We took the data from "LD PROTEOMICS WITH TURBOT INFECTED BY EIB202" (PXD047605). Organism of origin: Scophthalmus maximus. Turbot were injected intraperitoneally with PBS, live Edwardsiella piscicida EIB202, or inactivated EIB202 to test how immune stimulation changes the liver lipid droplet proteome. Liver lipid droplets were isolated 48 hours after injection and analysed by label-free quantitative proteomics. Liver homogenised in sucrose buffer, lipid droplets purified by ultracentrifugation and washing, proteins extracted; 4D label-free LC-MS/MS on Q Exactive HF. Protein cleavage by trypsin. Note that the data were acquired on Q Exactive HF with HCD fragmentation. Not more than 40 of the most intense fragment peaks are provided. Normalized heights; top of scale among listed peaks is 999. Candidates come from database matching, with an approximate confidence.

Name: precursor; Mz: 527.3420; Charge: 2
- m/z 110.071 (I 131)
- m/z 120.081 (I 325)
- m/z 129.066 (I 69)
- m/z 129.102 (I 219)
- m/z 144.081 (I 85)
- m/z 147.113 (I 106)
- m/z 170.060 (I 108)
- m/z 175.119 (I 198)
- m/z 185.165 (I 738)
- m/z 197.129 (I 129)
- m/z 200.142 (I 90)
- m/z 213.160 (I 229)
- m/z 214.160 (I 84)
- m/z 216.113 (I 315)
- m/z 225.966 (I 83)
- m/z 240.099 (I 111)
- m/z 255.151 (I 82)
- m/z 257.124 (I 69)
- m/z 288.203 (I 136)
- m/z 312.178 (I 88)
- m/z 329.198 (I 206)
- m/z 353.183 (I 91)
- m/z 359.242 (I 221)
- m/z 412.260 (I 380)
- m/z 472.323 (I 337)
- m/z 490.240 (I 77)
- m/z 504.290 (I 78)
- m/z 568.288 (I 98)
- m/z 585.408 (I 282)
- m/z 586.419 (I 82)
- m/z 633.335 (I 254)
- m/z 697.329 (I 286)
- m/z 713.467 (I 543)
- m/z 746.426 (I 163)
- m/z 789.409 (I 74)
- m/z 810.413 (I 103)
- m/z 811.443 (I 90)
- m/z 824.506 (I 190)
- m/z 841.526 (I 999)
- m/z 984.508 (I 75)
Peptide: VIQQLLALR
P(correct): 99%
Molecular formula: C48H88N14O12
Calculated monoisotopic mass: 1052.6706 Da
Error: -1.1 ppm
Backbone bonds with an ion: 7 of 8
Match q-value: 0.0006
Neutral mass: 1052.669 Da
Residues the ladder does not order: V1-I2
What each peak is:
- m/z 110.071 (I 131) [?]
- m/z 120.081 (I 325) [?]
- m/z 129.066 (I 69) [?]
- m/z 129.102 (I 219) [?]
- m/z 144.081 (I 85) [?]
- m/z 147.113 (I 106) [?]
- m/z 170.060 (I 108) [?]
- m/z 175.119 (I 198) [y1]
- m/z 185.165 (I 738) [a2]
- m/z 197.129 (I 129) [?]
- m/z 200.142 (I 90) [?]
- m/z 213.160 (I 229) [b2]
- m/z 214.160 (I 84) [?]
- m/z 216.113 (I 315) [?]
- m/z 225.966 (I 83) [?]
- m/z 240.099 (I 111) [?]
- m/z 255.151 (I 82) [?]
- m/z 257.124 (I 69) [int. QQ]
- m/z 288.203 (I 136) [y2]
- m/z 312.178 (I 88) [?]
- m/z 329.198 (I 206) [?]
- m/z 353.183 (I 91) [?]
- m/z 359.242 (I 221) [y3]
- m/z 412.260 (I 380) [?]
- m/z 472.323 (I 337) [y4]
- m/z 490.240 (I 77) [?]
- m/z 504.290 (I 78) [?]
- m/z 568.288 (I 98) [?]
- m/z 585.408 (I 282) [y5]
- m/z 586.419 (I 82) [?]
- m/z 633.335 (I 254) [?]
- m/z 697.329 (I 286) [?]
- m/z 713.467 (I 543) [y6]
- m/z 746.426 (I 163) [?]
- m/z 789.409 (I 74) [?]
- m/z 810.413 (I 103) [?]
- m/z 811.443 (I 90) [?]
- m/z 824.506 (I 190) [y7-NH3]
- m/z 841.526 (I 999) [y7]
- m/z 984.508 (I 75) [?]